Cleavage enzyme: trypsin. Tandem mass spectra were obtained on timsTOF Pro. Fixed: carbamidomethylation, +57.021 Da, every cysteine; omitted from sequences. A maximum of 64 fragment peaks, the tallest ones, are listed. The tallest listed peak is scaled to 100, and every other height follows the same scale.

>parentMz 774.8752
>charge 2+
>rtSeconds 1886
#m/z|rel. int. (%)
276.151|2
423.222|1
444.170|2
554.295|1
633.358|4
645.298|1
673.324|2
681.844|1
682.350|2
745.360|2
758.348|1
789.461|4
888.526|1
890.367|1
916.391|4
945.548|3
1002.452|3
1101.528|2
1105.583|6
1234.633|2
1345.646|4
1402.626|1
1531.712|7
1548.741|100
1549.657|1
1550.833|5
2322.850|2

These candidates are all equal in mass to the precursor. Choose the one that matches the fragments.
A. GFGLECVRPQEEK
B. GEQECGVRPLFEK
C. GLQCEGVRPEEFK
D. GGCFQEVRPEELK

Candidate B. The matched b and y ions number 2 for A, 12 for B, 2 for C and 1 for D.

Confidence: confident, 99%
Peak annotations: 276.151 y2, 423.222 y3, 633.358 y5, 789.461 y6, 888.526 y7, 945.548 y8, 1105.583 y9, 1234.633 y10, 681.844 y11(2+), 444.170 b4, 916.391 b8, 1402.626 b12, 1345.646 y11-NH3, 673.324 y11-NH3(2+), 1548.741 parent, 682.350 y11(2+) isotope